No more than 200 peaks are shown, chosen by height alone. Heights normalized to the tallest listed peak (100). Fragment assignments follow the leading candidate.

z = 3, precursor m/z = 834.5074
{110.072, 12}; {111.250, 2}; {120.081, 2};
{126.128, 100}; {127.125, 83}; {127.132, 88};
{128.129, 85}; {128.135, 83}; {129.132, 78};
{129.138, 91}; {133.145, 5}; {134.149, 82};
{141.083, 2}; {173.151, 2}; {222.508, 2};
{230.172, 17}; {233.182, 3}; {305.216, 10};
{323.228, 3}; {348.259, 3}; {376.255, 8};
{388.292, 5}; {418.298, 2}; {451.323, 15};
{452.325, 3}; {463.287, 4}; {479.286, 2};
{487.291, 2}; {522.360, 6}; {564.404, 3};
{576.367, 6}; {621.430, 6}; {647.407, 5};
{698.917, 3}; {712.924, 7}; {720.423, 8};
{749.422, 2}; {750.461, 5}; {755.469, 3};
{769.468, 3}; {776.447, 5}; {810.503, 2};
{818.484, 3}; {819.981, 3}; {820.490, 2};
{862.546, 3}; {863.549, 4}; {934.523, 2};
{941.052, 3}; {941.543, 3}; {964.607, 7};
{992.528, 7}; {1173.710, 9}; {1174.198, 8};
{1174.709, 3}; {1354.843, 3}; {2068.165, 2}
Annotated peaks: 451.323 y1 +K[TMTpro] | 522.360 y2 +A | 621.430 y3 +V | 750.461 y4 +E | 863.549 y5 +L | 964.607 y6 +T | 376.255 b1 +[TMTpro]-A | 463.287 b2 +S | 576.367 b3 +L | 647.407 b4 +A | 776.447 b5 +E | 992.528 b7 +TD | 712.924 b8²⁺ +K[TMTpro] | 769.468 b9²⁺ +I | 819.981 b10²⁺ +T | 941.052 b12²⁺ +LE | 348.259 a1 | 305.216 whole tag | 126.128 reporter ion | 127.125 reporter ion | 127.132 reporter ion | 128.129 reporter ion | 128.135 reporter ion | 129.132 reporter ion | 129.138 reporter ion | 133.145 reporter ion | 134.149 reporter ion | 452.325 y1 iso1 | 820.490 b10²⁺ iso1
Proposed peptide: [TMTpro]-ASLAETDK[TMTpro]ITLEVAK[TMTpro] (99%)
Mass error: +2.8 ppm | Matched intensity: 88% | Backbone bonds with an ion: 13 of 14 | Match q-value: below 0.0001 | Precursor neutral mass: 2500.500 Da | Stretches of unproven order: T6-D7

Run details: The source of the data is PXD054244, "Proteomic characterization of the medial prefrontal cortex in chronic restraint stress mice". Sample organism: Mus musculus. Conditions of this sample: material: medial prefrontal cortex. Enzyme used for proteolysis: trypsin. Note that the instrument was Orbitrap Fusion Lumos.